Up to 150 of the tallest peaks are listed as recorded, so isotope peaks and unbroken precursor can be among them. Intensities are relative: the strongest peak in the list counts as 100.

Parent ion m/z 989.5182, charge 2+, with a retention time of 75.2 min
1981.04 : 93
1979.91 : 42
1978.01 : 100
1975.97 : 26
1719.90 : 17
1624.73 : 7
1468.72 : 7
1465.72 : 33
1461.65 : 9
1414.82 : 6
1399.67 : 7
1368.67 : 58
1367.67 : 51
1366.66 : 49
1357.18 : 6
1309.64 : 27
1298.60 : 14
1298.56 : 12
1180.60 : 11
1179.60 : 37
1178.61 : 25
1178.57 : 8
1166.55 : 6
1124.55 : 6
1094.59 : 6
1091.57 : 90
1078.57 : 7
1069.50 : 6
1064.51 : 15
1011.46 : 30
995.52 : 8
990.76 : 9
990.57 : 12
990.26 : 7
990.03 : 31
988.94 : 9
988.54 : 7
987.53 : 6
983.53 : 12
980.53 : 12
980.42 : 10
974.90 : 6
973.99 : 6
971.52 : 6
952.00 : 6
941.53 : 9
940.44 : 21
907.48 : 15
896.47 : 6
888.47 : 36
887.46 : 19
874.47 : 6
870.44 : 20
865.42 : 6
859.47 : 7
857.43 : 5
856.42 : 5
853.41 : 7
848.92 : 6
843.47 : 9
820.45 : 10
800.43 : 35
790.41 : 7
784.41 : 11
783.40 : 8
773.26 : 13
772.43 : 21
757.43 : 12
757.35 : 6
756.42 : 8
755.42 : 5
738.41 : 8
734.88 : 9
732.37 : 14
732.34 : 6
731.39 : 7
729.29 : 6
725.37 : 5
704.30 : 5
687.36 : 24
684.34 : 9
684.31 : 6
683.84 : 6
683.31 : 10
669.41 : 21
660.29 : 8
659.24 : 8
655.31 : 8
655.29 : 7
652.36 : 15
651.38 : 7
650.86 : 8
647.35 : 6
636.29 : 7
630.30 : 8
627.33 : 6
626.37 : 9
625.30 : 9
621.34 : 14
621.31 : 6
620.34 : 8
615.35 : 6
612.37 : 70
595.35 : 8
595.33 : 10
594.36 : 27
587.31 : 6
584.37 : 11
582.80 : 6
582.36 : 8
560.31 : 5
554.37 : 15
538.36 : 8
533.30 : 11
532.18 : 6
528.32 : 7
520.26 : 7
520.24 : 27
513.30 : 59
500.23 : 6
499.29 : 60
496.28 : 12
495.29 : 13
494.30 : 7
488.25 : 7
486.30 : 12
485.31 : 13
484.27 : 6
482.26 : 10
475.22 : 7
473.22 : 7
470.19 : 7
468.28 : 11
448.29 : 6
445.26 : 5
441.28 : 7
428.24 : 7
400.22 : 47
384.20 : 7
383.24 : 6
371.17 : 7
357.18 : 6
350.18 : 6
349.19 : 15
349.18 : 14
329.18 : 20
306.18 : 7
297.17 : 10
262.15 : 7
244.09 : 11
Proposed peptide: LTNALVGMSPSSSLSALSSR - 99%
Modifications: none
Chemical formula: C82H144N24O30S
Explained intensity: 42%
Backbone bonds with an ion: 13 of 19
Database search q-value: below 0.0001
Species: Homo sapiens
Order not shown by the fragments: L1-N3, P10-S11, S13-L14, A16-L17, S19-R20
Annotated peaks: 262.15 [y2], 329.18 [b3], 349.18 [y3], 350.18 [y3 isotope], 400.22 [b4], 485.31 [a5], 495.29 [b5-H2O], 496.28 [b5-NH3], 513.30 [b5], 533.30 [y5], 584.37 [a6], 594.36 [b6-H2O], 595.35 [b6-NH3], 612.37 [b6], 620.34 [y6], 651.38 [b7-H2O], 652.36 [b7-NH3], 655.31 [y13²⁺], 683.84 [y14²⁺], 684.34 [y14²⁺ isotope], 783.40 [b8-NH3], 800.43 [b8], 820.45 [y8], 859.47 [a9], 870.44 [b9-NH3], 887.46 [b9], 907.48 [y9], 980.53 [parent-H2O²⁺], 1091.57 [y11], 1178.61 [y12], 1309.64 [y13], 1366.66 [y14], 1367.67 [y14 isotope], 1368.67 [y14 2nd isotope], 1465.72 [y15], 1978.01 [parent]

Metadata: The sample derives from Homo sapiens. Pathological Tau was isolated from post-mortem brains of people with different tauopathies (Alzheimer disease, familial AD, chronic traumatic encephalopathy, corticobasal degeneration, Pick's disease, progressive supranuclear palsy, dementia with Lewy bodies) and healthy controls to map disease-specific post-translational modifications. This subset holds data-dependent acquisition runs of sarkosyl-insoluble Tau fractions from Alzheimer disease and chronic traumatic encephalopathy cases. Sample details: material: cerebral cortex; clinical group: Alzheimer disease; extract: sarkosyl-insoluble fraction. Protease for the digest: trypsin. Spectra were acquired on timsTOF Pro.